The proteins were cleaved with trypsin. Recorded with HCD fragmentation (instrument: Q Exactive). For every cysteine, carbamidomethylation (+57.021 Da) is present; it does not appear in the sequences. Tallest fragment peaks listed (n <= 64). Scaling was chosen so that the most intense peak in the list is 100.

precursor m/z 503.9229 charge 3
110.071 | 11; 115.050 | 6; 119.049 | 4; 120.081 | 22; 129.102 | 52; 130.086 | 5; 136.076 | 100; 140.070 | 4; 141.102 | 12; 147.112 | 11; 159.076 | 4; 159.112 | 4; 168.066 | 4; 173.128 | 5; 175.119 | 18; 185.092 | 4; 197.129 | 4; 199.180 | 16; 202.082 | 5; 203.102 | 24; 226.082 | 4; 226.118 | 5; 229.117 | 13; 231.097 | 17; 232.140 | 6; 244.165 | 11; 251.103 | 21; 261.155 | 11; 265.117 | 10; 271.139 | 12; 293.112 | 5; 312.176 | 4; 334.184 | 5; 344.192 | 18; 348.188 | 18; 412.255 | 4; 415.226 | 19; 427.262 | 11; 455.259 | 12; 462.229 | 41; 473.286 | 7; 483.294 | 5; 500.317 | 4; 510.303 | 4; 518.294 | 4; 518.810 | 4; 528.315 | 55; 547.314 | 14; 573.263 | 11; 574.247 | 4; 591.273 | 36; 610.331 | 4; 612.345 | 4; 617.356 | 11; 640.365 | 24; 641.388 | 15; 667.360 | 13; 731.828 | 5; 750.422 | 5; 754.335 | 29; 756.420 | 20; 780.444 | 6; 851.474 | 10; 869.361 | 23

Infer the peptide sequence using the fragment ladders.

Precursor m/z = 503.9229, charge = 3+, neutral mass = 1508.747 Da.

y ions: C-terminus first, starting mass water plus a proton (19.018):
y1 147.112: +128.094 = K
y2 261.155: +114.043 = N
y3 348.188: +87.033 = S
y4 462.229: +114.041 = N
y5 591.273: +129.044 = E
y6 754.335: +163.062 = Y
y7 869.361: +115.026 = D
Spacing between the final y ion and MH+: 640.39 = residues left unassigned

b-ion series, N-terminus onward, starting at 1.007 (a proton):
b? 344.192: +343.185 = residues left unassigned
b? 415.226: +71.034 = A
b? 528.315: +113.089 = L/I
b? 641.388: +113.073 = L/I
b? 756.420: +115.032 = D

Result: (343.185 Da)ALLDYENSNK, incomplete where a mass is shown. Leu and Ile weigh the same, so both are written L.

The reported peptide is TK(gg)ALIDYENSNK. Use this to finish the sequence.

343.185 Da is TK(gg), whose residues add up to 343.186.
Its calculated mass is 1508.747 Da, and the precursor gives 1508.747.

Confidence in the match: firm, 99%
Assigned peaks:
| m/z | ion |
|---|---|
| 136.076 | imm. Y |
| 528.315 | b4 |
| 129.102 | y1-H2O |
| 462.229 | y4 |
| 591.273 | y5 |
| 754.335 | y6 |
| 869.361 | y7 |
| 756.420 | b6 |
| 415.226 | b3 |
| 348.188 | y3 |
| 344.192 | b2 |
| 641.388 | b5 |
| 229.117 | ID internal |
| 261.155 | y2 |
| 427.262 | K(gg)AL internal |
| 573.263 | y5-H2O |
| 147.112 | y1 |
| 265.117 | YE-CO internal |
| 130.086 | y1-NH3 |
| 202.082 | NS internal |
| 293.112 | YE internal |
| 574.247 | y5-NH3 |
| 510.303 | b4-H2O |
| 500.317 | a4 |